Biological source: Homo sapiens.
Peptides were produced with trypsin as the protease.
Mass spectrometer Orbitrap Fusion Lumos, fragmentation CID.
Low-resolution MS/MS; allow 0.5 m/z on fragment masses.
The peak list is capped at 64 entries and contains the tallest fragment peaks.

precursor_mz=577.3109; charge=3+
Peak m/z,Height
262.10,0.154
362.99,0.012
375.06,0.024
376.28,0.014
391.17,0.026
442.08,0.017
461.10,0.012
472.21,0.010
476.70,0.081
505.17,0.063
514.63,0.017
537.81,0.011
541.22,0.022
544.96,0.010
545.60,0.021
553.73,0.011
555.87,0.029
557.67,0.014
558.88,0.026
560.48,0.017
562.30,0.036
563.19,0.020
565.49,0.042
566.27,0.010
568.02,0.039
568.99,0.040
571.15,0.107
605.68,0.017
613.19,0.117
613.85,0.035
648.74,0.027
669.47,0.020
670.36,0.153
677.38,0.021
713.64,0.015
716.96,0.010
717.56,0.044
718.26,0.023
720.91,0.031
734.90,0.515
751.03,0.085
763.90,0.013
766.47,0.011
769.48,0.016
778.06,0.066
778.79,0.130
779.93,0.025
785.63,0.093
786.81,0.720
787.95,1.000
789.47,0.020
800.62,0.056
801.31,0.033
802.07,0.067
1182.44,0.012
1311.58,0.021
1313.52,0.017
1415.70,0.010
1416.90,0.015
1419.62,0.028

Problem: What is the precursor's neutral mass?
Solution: The neutral mass is 1728.911 Da, from (m/z − 1.00728) × 3.

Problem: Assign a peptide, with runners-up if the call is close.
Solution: (tmtpro)-AEGSEK(tmtpro)EESR
Reliability: very strong

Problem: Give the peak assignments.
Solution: 262.10 y2, 391.17 y3, 476.70 y5 2+, 505.17 b2, 541.22 y6 2+, 562.30 b3, 571.15 p-H2O 3+, 613.19 y8 2+, 670.36 b7 2+, 734.90 b8 2+, 778.79 b9 2+

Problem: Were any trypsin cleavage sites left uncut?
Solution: Yes, 1: after K6.

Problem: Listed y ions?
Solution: y2, y3, y5, y6 and y8.

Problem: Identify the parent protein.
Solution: Leucine-rich repeat-containing protein 47 (LRRC47, Q8N1G4), residues 272 to 281.